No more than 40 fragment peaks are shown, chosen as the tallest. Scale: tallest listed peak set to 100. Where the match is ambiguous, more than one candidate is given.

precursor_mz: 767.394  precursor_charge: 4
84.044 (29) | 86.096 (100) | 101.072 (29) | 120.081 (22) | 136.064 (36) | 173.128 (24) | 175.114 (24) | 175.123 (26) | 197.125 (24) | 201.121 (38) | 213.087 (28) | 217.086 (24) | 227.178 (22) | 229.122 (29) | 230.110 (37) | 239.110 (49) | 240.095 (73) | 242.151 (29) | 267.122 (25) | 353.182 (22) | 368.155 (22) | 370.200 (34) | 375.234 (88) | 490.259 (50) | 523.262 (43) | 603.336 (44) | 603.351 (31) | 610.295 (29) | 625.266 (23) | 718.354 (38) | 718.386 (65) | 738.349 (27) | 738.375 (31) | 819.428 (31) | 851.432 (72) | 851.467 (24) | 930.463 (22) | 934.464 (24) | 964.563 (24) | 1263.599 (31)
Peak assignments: 375.23 -> y3 +SLR | 490.26 -> y4 +D | 603.35 -> y5 +I | 718.39 -> y6 +D | 819.43 -> y7 +T | 1263.60 -> y11 | 201.12 -> b2 +IS | 523.26 -> b5 +NAH | 610.30 -> b6 +S | 738.35 -> b7 +Q | 851.43 -> b8 +L | 930.46 -> y8-NH3 | 173.13 -> a2 | 242.15 -> internal QL | 84.04 -> Q-NH3 immonium | 86.10 -> L/I immonium | 101.07 -> Q immonium
Best candidate: ISNAHSQLLTQLQQQLSDNQTDIDSLR [90%]
Modifications: none
Elemental formula: C127H212N40O48
Matched intensity: 51%
Cleavages seen: 11 of 26
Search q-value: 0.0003
Neutral mass: 3065.547 Da

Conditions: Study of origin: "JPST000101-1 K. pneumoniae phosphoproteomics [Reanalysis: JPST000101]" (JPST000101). Organism of origin: Klebsiella pneumoniae. Conditions of this sample: extract: phosphopeptide enrichment. The peptides result from digestion with trypsin. Acquired on TripleTOF 5600.